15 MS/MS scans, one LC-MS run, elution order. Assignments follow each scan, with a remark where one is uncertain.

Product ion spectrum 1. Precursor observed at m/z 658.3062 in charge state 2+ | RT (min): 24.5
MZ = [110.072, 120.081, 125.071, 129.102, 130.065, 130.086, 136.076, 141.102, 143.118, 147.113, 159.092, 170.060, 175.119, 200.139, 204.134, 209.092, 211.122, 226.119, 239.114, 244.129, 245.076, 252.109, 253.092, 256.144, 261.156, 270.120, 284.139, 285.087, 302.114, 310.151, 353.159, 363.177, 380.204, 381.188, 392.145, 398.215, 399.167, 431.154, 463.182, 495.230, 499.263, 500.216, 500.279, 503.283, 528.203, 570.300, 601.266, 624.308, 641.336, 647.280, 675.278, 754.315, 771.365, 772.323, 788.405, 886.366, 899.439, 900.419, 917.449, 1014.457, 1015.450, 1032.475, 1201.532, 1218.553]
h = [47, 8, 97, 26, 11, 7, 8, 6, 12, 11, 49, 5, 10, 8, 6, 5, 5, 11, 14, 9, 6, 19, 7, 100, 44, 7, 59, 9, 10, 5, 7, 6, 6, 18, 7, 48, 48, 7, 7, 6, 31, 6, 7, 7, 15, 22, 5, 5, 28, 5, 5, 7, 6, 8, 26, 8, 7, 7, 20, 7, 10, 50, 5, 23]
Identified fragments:
mz,ion
147.11,y1
261.16,y2
398.22,y3
499.26,y4
570.30,y5
641.34,y6
788.41,y7
917.45,y8
1032.48,y9
1218.55,y10
284.14,b2
399.17,b3
675.28,b5
129.10,y1-H2O
130.09,y1-NH3
244.13,y2-NH3
380.20,y3-H2O
381.19,y3-NH3
624.31,y6-NH3
899.44,y8-H2O
900.42,y8-NH3
1014.46,y9-H2O
1015.45,y9-NH3
1201.53,y10-NH3
601.27,y10-NH3++
256.14,a2
647.28,a5
239.11,internal TH
245.08,internal DE
252.11,internal HN
302.11,internal WD
310.15,internal ATH
353.16,internal THN
392.15,internal DEF
431.15,internal WDE
463.18,internal DEFA
110.07,imm H
120.08,imm F
159.09,imm W
Interpretation: PWDEFAATHNK, 99%
Modifications: none; Calculated mass: 1314.5993 Da; Intensity explained: 74%; Backbone bonds with an ion: 10 of 10; Measured neutral mass: 1314.598 Da; Order not fixed by the main ion series: none

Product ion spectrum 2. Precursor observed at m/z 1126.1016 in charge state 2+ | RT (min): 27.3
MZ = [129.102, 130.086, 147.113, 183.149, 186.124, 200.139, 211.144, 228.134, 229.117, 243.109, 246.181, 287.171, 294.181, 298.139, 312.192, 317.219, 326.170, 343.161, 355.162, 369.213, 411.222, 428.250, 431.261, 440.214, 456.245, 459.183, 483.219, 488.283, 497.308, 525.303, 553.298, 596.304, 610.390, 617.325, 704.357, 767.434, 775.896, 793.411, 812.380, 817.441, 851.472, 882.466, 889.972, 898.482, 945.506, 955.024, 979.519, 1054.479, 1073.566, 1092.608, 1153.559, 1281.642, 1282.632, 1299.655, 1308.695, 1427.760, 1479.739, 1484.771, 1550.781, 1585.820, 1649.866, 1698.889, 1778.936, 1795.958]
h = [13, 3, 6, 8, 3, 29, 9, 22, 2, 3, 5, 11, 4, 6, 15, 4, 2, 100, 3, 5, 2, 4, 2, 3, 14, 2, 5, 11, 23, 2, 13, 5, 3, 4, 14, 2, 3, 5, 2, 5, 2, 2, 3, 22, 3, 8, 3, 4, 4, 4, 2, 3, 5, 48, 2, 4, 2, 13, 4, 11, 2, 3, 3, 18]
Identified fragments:
mz,ion
147.11,y1
246.18,y2
317.22,y3
431.26,y4
488.28,y5
617.33,y6
704.36,y7
817.44,y8
945.51,y9
1073.57,y10
1299.66,y12
1427.76,y13
1484.77,y14
1585.82,y15
793.41,y15++
1698.89,y16
1795.96,y17
898.48,y17++
955.02,y18++
228.13,b2
343.16,b3
456.25,b4
553.30,b5
767.43,b7
525.30,b10++
882.47,b16++
129.10,y1-H2O
130.09,y1-NH3
1281.64,y12-H2O
1282.63,y12-NH3
1778.94,y17-NH3
889.97,y17-NH3++
200.14,a2
428.25,a4
183.15,internal LP-CO
186.12,internal GK
211.14,internal LP
229.12,internal LD
243.11,internal GNA
287.17,internal TGK
294.18,internal PIT-H2O
312.19,internal PIT
326.17,internal DLP
355.16,internal PEQ
369.21,internal PITG
483.22,internal PEQQ
497.31,internal PITGK
596.30,internal PEQQI
Interpretation: [+57.0215]-GLDLPITGKPEQQISEGNAVK, 75%
Measured neutral mass: 2250.189 Da

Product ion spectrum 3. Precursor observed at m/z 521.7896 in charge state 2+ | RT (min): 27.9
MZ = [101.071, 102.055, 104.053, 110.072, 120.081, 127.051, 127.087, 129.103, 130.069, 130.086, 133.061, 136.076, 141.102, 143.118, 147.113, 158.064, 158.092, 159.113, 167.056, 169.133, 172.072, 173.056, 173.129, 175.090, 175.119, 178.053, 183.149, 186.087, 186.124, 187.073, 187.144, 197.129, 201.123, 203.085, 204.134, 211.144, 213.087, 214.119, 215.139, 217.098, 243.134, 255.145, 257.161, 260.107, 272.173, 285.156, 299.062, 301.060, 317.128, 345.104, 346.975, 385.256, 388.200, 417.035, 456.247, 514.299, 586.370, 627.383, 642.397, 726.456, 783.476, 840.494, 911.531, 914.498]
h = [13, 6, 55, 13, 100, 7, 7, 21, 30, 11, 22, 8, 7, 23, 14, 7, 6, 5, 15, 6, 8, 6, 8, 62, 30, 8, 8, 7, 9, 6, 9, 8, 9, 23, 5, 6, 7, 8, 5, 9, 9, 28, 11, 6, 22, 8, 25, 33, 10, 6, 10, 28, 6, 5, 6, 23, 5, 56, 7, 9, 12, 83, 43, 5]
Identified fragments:
mz,ion
175.12,y1
272.17,y2
385.26,y3
514.30,y4
627.38,y5
726.46,y6
783.48,y7
840.49,y8
911.53,y9
203.09,b2
260.11,b3
317.13,b4
158.09,y1-NH3
255.15,y2-NH3
175.09,a2
183.15,internal LP-CO
186.09,internal AGG
211.14,internal LP
214.12,internal GGV
215.14,internal LE-CO
243.13,internal LE
285.16,internal AGGV
102.06,imm E
104.05,imm M
Interpretation: MAGGVLELPR, 99%
Modifications: none; Calculated mass: 1041.5641 Da; Intensity explained: 52%; Backbone bonds with an ion: 9 of 9; Measured neutral mass: 1041.565 Da; Order not fixed by the main ion series: none

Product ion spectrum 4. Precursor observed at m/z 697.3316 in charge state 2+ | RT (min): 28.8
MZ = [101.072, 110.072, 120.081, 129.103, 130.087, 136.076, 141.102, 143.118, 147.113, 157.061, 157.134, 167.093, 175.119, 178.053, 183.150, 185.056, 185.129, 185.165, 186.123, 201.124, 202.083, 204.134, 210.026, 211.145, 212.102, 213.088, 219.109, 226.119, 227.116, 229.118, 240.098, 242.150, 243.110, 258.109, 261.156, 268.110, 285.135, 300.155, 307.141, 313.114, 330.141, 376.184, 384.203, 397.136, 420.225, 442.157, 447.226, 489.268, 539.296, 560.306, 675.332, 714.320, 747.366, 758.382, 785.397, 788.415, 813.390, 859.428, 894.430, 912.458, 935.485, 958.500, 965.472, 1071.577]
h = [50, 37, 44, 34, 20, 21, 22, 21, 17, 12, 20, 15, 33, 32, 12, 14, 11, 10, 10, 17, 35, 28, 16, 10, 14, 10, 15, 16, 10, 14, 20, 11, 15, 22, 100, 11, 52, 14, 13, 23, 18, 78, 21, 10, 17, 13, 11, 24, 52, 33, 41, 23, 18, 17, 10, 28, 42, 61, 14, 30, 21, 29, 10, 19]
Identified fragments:
mz,ion
147.11,y1
204.13,y2
376.18,y3
489.27,y4
560.31,y5
675.33,y6
788.42,y7
935.49,y8
202.08,b2
330.14,b3
129.10,y1-H2O
130.09,y1-NH3
186.12,y2-H2O
185.06,b2-NH3
313.11,b3-NH3
442.16,b4-NH3
300.16,internal LDA
447.23,internal FLDA
101.07,imm Q
120.08,imm F
Interpretation: SNQEFLDAID[+57.0215]GK, 75%
Measured neutral mass: 1392.649 Da

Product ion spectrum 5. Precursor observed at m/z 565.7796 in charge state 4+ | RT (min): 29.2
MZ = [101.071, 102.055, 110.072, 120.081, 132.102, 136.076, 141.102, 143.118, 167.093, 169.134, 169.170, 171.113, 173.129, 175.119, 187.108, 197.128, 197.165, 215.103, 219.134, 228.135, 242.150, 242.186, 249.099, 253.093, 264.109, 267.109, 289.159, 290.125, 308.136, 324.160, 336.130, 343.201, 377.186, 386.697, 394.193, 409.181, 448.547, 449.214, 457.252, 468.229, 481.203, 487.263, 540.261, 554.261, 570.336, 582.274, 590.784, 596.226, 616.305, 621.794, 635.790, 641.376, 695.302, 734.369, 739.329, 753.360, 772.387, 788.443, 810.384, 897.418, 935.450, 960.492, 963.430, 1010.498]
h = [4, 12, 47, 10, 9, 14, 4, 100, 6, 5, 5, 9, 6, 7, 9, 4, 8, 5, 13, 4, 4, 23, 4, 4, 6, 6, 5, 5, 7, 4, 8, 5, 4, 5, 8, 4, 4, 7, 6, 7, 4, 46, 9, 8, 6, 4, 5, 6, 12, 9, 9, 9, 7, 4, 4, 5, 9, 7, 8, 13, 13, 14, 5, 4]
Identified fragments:
mz,ion
175.12,y1
487.26,y5
616.31,y6
753.36,y7
377.19,y7++
810.38,y8
897.42,y9
449.21,y9++
1010.50,y10
171.11,b1
143.12,a1
242.19,a2
187.11,internal VD-CO
215.10,internal VD
228.14,internal VQ
249.10,internal EH-H2O
253.09,internal HD
267.11,internal EH
481.20,internal DVEH
101.07,imm Q
102.06,imm E
110.07,imm H
Interpretation: [+57.0215]-LVDVEHDVQSALSGHEPAGSR, 35%
Measured neutral mass: 2259.089 Da

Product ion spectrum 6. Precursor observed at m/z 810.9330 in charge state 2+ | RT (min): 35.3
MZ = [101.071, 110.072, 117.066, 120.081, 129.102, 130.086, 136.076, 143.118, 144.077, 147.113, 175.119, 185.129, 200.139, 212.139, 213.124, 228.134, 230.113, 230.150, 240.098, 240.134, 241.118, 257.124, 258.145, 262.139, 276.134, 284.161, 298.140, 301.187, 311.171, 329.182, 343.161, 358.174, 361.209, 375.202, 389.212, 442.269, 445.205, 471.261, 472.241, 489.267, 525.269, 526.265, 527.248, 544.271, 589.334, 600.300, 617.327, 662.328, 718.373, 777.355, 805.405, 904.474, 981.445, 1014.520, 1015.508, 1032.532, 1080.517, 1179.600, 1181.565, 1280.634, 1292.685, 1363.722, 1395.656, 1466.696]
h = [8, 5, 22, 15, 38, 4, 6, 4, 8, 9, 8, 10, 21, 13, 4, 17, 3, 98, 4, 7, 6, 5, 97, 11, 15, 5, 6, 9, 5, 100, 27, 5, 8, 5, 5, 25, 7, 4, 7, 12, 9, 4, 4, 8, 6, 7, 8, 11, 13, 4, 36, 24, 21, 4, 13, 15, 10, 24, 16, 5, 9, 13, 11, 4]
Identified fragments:
mz,ion
147.11,y1
262.14,y2
361.21,y3
489.27,y4
617.33,y5
718.37,y6
805.41,y7
904.47,y8
1032.53,y9
1179.60,y10
1292.69,y11
1363.72,y12
258.15,b2
329.18,b3
442.27,b4
589.33,b5
129.10,y1-H2O
130.09,y1-NH3
471.26,y4-H2O
472.24,y4-NH3
600.30,y5-NH3
1014.52,y9-H2O
1015.51,y9-NH3
240.13,b2-H2O
311.17,b3-H2O
117.07,a1
230.15,a2
301.19,a3
185.13,internal LA
200.14,internal QV-CO
228.13,internal QV
230.11,internal TQ
257.12,internal QQ
276.13,internal FQ
343.16,internal QVD
358.17,internal TQQ
375.20,internal FQV
445.21,internal STQQ
101.07,imm Q
120.08,imm F
Interpretation: [+57.0215]-SLALFQVSTQQVDK, 65%
Measured neutral mass: 1619.851 Da

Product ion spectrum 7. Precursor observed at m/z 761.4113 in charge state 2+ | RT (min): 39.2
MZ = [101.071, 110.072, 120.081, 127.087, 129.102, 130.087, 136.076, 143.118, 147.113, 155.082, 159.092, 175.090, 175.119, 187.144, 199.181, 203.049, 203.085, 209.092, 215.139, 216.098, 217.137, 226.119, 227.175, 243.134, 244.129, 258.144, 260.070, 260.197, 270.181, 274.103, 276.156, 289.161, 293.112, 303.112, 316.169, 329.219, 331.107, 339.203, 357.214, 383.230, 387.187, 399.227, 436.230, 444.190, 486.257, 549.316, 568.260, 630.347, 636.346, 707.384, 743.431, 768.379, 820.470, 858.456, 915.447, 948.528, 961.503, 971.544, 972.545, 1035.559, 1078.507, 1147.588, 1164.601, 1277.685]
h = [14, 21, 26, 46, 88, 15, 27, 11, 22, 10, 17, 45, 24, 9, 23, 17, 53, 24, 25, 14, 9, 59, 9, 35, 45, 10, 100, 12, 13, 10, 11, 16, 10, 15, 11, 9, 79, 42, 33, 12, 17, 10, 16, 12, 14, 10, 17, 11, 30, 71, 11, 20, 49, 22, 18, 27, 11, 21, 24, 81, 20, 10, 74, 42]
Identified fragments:
mz,ion
175.12,y1
289.16,y3
436.23,y4
549.32,y5
636.35,y6
707.38,y7
820.47,y8
948.53,y9
1035.56,y10
1164.60,y11
1277.69,y12
244.13,b2
357.21,b3
486.26,b4
630.35,y12-H2O++
226.12,b2-H2O
339.20,b3-H2O
329.22,a3
215.14,internal LE-CO
216.10,internal SQ
243.13,internal LE
101.07,imm Q
120.08,imm F
Interpretation: DKLESQIASLFGGR picked at isotope +1, 99%
Modifications: none; Calculated mass: 1519.7995 Da; Intensity explained: 45%; Backbone bonds with an ion: 11 of 13; Measured neutral mass: 1520.808 Da (M+1 peak); Order not fixed by the main ion series: D1-K2

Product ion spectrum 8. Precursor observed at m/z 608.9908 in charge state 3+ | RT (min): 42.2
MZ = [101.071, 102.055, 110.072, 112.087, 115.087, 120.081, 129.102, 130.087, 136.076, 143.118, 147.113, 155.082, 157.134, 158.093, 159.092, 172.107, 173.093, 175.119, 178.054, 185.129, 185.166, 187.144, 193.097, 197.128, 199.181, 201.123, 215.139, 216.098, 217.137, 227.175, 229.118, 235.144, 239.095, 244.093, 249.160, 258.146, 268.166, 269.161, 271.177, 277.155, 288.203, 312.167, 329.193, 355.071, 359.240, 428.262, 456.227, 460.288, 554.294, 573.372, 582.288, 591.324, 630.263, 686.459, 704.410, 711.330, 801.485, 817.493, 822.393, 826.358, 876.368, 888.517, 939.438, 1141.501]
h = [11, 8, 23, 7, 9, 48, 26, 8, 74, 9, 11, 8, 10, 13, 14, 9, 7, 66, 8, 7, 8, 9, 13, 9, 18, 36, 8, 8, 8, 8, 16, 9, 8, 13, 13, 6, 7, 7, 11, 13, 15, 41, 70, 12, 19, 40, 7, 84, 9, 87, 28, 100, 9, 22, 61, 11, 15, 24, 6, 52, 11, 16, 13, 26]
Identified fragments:
mz,ion
175.12,y1
329.19,y3
428.26,y4
591.32,y5
704.41,y6
817.49,y7
229.12,b2
158.09,y1-NH3
312.17,y3-NH3
876.37,b8-H2O
201.12,a2
258.15,a3
155.08,internal PG
187.14,internal TL-CO
197.13,internal VP
199.18,internal LL-CO
215.14,internal TL
216.10,internal TN
227.18,internal LL
244.09,internal NE
249.16,internal LY-CO
277.16,internal LY
102.06,imm E
112.09,imm R-NH3
136.08,imm Y
Interpretation: VEGTNEYTLLLYVPGR picked at isotope +1, 99%
Modifications: none; Calculated mass: 1822.9465 Da; Intensity explained: 49%; Backbone bonds with an ion: 7 of 15; Measured neutral mass: 1823.951 Da (M+1 peak); Order not fixed by the main ion series: V1-E2, G3-L9, P14-G15

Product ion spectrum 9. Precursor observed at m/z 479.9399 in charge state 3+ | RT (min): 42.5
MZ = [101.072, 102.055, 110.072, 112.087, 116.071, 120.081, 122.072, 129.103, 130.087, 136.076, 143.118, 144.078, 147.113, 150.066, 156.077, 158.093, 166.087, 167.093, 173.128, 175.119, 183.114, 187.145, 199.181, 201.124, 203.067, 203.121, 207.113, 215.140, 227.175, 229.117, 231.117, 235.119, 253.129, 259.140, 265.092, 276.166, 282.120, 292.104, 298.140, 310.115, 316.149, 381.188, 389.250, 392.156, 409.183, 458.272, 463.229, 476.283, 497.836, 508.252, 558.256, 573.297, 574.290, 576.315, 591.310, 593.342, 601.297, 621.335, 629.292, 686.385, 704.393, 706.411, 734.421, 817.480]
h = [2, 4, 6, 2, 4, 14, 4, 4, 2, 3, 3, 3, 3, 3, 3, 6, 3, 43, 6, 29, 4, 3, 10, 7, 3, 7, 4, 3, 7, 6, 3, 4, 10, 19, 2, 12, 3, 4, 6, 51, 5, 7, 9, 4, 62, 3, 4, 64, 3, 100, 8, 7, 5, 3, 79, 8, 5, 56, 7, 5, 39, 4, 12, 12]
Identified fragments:
mz,ion
175.12,y1
276.17,y2
389.25,y3
476.28,y4
591.31,y5
704.39,y6
817.48,y7
310.12,b2
409.18,b3
508.25,b4
621.34,b5
734.42,b6
158.09,y1-NH3
259.14,y2-NH3
458.27,y4-H2O
573.30,y5-H2O
686.39,y6-H2O
292.10,b2-H2O
167.09,a1
282.12,a2
381.19,a3
593.34,a5
173.13,internal SI-CO
183.11,internal SI-H2O
187.15,internal IT-CO
199.18,internal IL-CO
201.12,internal SI
203.07,internal DS
215.14,internal IT
227.18,internal IL
229.12,internal LD
298.14,internal LDS-H2O
316.15,internal LDS
110.07,imm H
112.09,imm R-NH3
Interpretation: [+57.0215]-HDVVILLDSITR, 65%; alternatively H[+57.0215]DVVILLDSITR, 5%
The site of the modification is ambiguous.
Measured neutral mass: 1436.798 Da

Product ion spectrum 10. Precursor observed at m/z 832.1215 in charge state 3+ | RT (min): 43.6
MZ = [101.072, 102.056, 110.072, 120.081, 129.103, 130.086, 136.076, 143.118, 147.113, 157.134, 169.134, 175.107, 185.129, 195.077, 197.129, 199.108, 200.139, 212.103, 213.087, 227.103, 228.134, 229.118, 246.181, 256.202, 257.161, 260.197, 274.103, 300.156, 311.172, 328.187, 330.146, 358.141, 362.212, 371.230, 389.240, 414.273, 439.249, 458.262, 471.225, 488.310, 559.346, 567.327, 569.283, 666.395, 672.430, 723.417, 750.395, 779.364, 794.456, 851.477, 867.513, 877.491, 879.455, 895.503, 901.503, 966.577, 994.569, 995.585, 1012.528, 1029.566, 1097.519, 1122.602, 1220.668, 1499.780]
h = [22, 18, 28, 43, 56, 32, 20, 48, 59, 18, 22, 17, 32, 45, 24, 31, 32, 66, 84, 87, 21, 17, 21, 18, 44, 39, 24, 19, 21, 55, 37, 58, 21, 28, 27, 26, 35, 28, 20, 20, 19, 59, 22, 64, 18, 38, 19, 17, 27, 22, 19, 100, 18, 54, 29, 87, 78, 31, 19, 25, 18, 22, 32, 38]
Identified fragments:
mz,ion
147.11,y1
260.20,y2
389.24,y3
488.31,y4
559.35,y5
672.43,y6
901.50,y8
1029.57,y9
1499.78,y13
750.40,y13++
567.33,b5
666.40,b6
723.42,b7
362.21,b7++
794.46,b8
895.50,b9
994.57,b10
1220.67,b12
129.10,y1-H2O
130.09,y1-NH3
371.23,y3-H2O
1012.53,y9-NH3
877.49,b9-H2O
439.25,b9-H2O++
966.58,a10
228.13,internal AVG
300.16,internal DLA
358.14,internal PEM
471.23,internal LQND
101.07,imm Q
102.06,imm E
Interpretation: REPLAVGATVPEMLQNDLAVELK picked at isotope +1, 99%
Modifications: none; Calculated mass: 2492.3309 Da; Intensity explained: 53%; Backbone bonds with an ion: 15 of 22; Measured neutral mass: 2493.343 Da (M+1 peak); Order not fixed by the main ion series: R1-A5, P11-E12, M13-L14, N16-D17

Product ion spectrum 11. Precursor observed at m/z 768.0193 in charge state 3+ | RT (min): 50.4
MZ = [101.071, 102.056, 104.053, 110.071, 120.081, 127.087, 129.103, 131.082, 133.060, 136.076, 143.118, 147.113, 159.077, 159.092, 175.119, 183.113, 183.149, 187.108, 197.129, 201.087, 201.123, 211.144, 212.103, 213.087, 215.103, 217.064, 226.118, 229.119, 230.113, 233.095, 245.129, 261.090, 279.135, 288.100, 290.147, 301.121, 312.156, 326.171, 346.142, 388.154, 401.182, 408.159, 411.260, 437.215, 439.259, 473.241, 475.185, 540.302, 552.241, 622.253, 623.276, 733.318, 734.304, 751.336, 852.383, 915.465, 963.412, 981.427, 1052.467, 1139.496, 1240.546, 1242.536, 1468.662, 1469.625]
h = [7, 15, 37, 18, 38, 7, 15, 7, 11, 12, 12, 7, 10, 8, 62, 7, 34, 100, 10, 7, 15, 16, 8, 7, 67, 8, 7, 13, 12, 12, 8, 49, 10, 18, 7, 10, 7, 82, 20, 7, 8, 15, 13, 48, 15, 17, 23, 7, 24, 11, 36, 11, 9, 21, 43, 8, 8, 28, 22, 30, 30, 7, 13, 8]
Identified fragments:
mz,ion
175.12,y1
290.15,y2
437.22,y3
552.24,y4
623.28,y5
751.34,y6
852.38,y7
981.43,y8
1052.47,y9
1139.50,y10
1240.55,y11
1468.66,y13
215.10,b2
346.14,b3
475.19,b4
622.25,b5
734.30,y6-NH3
963.41,y8-H2O
187.11,a2
131.08,internal SA-CO
159.08,internal SA
183.15,internal PI-CO
201.09,internal AE
201.12,internal ID-CO
211.14,internal PI
212.10,internal TQ-H2O
229.12,internal ID
230.11,internal TQ
233.10,internal ME-CO
245.13,internal FP
261.09,internal ME
326.17,internal PID
408.16,internal MEF
473.24,internal FPID
540.30,internal PIDIT
101.07,imm Q
102.06,imm E
104.05,imm M
120.08,imm F
Interpretation: DVMEFPIDITSAETQADFDR picked at isotope +2, 99%
Modifications: none; Calculated mass: 2299.0314 Da; Intensity explained: 80%; Backbone bonds with an ion: 16 of 19; Measured neutral mass: 2301.036 Da (M+2 peak); Order not fixed by the main ion series: D1-V2, P6-I7, D8-I9

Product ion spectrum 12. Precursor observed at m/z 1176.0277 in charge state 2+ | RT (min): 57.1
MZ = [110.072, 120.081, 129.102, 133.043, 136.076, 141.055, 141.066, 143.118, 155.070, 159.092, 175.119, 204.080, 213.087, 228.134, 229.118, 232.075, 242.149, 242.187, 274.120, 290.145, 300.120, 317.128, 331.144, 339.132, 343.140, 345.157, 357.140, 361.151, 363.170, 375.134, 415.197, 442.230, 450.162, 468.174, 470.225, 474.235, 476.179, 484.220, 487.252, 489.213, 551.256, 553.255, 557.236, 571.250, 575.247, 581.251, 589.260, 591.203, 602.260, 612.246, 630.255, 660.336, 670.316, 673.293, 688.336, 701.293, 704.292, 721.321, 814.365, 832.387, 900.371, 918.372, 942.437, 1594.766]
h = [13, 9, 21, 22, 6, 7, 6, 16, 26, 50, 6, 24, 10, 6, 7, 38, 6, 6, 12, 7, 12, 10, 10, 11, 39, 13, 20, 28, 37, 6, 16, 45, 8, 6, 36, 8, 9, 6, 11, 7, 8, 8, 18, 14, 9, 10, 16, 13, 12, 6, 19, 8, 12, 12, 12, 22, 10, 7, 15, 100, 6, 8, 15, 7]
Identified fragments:
mz,ion
363.17,y3
832.39,y8
361.15,b3
474.24,b4
589.26,b5
688.34,b6
942.44,y9-H2O
343.14,b3-H2O
571.25,b5-H2O
670.32,b6-H2O
660.34,a6
300.12,internal PDS
331.14,internal GIC[+57.0215]
357.14,internal PDSG
375.13,internal DVC[+57.0215]
415.20,internal WID
470.23,internal PDSGI
476.18,internal C[+57.0215]SVE
630.26,internal PDSGIC[+57.0215]
133.04,imm C(cam)
159.09,imm W
Interpretation: SSWIDVC[+57.0215]SVEDLQPDSGIC[+57.0215]AL, 90%
Modifications: carbamidomethylation on C7 and carbamidomethylation on C19; Calculated mass: 2350.0457 Da; Intensity explained: 49%; Backbone bonds with an ion: 6 of 20; Measured neutral mass: 2350.041 Da; Order not fixed by the main ion series: S1-W3, C7-Q13, P14-I18, C19-L21

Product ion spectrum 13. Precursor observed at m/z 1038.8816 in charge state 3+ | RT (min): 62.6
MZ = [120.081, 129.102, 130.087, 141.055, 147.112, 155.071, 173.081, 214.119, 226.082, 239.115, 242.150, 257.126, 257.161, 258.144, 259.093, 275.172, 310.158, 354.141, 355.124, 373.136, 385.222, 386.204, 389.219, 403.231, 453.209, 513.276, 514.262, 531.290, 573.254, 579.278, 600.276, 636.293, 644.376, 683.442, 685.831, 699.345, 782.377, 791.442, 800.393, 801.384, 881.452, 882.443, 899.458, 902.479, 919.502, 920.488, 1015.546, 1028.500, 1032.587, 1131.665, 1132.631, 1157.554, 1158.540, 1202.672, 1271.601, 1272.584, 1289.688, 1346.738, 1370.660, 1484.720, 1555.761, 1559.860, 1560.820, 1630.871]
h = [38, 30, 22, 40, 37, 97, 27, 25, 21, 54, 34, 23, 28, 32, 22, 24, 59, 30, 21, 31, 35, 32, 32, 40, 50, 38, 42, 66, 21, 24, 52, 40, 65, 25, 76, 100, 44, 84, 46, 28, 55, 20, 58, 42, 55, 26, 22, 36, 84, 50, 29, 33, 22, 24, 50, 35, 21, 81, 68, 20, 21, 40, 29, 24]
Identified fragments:
mz,ion
147.11,y1
275.17,y2
403.23,y3
531.29,y4
644.38,y5
791.44,y6
919.50,y7
1032.59,y8
1131.67,y9
1202.67,y10
1346.74,y12
1559.86,y15
1630.87,y16
239.12,b2
354.14,b3
453.21,b4
600.28,b5
699.35,b6
800.39,b7
899.46,b8
1028.50,b9
1157.55,b10
579.28,b10++
1271.60,b11
636.29,b11++
1370.66,b12
685.83,b12++
129.10,y1-H2O
130.09,y1-NH3
257.16,y2-H2O
258.14,y2-NH3
385.22,y3-H2O
386.20,y3-NH3
513.28,y4-H2O
514.26,y4-NH3
902.48,y7-NH3
1015.55,y8-NH3
782.38,b7-H2O
881.45,b8-H2O
214.12,internal NV
242.15,internal LQ
257.13,internal QQ
259.09,internal EE
355.12,internal EEN-H2O
373.14,internal EEN
389.22,internal LQF
120.08,imm F
Interpretation: THDVFVTVEENVLAGGVGSAVLQFLQQQK picked at isotope +1, 99%
Modifications: none; Calculated mass: 3112.6193 Da; Intensity explained: 79%; Backbone bonds with an ion: 24 of 28; Measured neutral mass: 3113.623 Da (M+1 peak); Order not fixed by the main ion series: T1-H2, G15-V17, G18-S19

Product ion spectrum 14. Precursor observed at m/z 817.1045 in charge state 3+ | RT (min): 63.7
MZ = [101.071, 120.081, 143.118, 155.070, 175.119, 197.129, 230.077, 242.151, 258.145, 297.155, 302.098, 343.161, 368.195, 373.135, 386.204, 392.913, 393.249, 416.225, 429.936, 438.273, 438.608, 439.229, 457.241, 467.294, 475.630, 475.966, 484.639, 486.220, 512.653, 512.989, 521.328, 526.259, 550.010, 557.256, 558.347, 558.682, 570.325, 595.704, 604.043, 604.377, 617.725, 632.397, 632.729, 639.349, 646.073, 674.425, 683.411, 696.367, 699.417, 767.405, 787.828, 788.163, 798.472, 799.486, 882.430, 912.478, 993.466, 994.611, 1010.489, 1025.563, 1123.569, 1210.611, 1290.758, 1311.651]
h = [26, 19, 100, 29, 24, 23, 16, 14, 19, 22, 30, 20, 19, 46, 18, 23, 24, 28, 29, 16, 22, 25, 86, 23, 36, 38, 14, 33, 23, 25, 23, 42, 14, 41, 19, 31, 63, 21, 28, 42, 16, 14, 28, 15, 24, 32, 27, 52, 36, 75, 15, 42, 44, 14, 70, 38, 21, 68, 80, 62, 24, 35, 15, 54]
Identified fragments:
mz,ion
175.12,y1
439.23,y3
526.26,y4
639.35,y5
696.37,y6
767.41,y7
882.43,y8
1010.49,y9
1123.57,y10
1210.61,y11
1311.65,y12
258.15,b2
386.20,b3
457.24,b4
570.33,b5
683.41,b6
912.48,b8
1025.56,b9
993.47,y9-NH3
368.20,b3-H2O
143.12,a1
230.08,internal DN
242.15,internal LQ
343.16,internal LDN
101.07,imm Q
Interpretation: [+57.0215]-LSQALLDNLLTSLQDAGLSYTR, 70%
Measured neutral mass: 2448.292 Da

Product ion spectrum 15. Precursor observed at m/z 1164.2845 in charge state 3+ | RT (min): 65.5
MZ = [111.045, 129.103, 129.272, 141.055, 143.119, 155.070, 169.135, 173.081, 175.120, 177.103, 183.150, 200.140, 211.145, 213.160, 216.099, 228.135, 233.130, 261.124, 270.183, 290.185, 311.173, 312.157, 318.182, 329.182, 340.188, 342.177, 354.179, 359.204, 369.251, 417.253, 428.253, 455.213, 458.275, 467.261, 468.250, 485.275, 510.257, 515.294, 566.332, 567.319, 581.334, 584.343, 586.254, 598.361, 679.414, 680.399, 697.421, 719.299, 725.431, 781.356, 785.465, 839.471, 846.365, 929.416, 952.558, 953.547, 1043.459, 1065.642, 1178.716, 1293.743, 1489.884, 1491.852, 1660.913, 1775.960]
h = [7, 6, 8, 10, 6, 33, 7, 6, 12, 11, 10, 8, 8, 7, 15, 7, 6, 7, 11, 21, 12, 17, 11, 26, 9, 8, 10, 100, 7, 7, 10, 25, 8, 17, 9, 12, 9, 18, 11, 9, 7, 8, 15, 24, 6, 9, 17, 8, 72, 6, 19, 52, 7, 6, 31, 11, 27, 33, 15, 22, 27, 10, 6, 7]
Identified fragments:
mz,ion
175.12,y1
359.20,y3
458.28,y4
515.29,y5
725.43,y7
839.47,y8
952.56,y9
1065.64,y10
1178.72,y11
1293.74,y12
1489.88,y14
1660.91,y16
1775.96,y17
270.18,b3
485.28,b5
598.36,b6
697.42,b7
342.18,y3-NH3
467.26,b5-H2O
468.25,b5-NH3
581.33,b6-NH3
679.41,b7-H2O
680.40,b7-NH3
129.10,a2
183.15,internal PI-CO
200.14,internal LN-CO
211.15,internal PI
213.16,internal VI
216.10,internal SQ
228.14,internal LN
233.13,internal PY-CO
261.12,internal PY
311.17,internal NPV
312.16,internal PVD
329.18,internal ISQ
340.19,internal PIE
428.25,internal VISQ
455.21,internal PIED
586.25,internal PIEDM
Interpretation: GVISQIVPIEDMPYTADGNPVDILLNPLGVPSR picked at isotope +1, 99%
Modifications: none; Calculated mass: 3488.8225 Da; Intensity explained: 72%; Backbone bonds with an ion: 17 of 32; Measured neutral mass: 3489.832 Da (M+1 peak); Order not fixed by the main ion series: G1-I3, S4-Q5, P8-A16, G18-N19, P20-V21, P27-L28, P31-S32

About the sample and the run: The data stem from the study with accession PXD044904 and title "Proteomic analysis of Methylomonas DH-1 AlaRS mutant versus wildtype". Species of origin: Methylomonas sp. Cell lysate proteins (100 µg) in TEAB reduced with DTT, alkylated with IAA, trypsin-digested, desalted on Oasis HLB; nanoLC on PepMap C18 50 cm, 130 min gradient; Q Exactive Plus positive mode, data-dependent top 12. Conditions of this sample: strain: DH-1; material: cells; medium: nitrate mineral salts medium with 20% methane. Digested with trypsin. Which instrument and fragmentation? Q Exactive Plus and HCD.